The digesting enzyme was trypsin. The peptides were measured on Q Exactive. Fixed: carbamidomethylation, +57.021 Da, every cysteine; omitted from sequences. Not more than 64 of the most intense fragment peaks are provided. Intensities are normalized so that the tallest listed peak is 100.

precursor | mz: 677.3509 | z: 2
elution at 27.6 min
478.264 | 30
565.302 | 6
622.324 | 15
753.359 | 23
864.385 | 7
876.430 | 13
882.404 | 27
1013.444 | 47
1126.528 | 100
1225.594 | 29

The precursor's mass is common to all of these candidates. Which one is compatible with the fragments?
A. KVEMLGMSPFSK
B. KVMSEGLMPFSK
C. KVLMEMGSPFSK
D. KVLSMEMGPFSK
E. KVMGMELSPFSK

Choose C, KVLMEMGSPFSK. Compare the matched b and y ions: 6 for A, 4 for B, 9 for C, 5 for D and 5 for E.

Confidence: very high, 99%
Peak identities: y4 = 478.264 | y5 = 565.302 | y6 = 622.324 | y7 = 753.359 | y8-H2O = 864.385 | b8 = 876.430 | y8 = 882.404 | y9 = 1013.444 | y10 = 1126.528 | y11 = 1225.594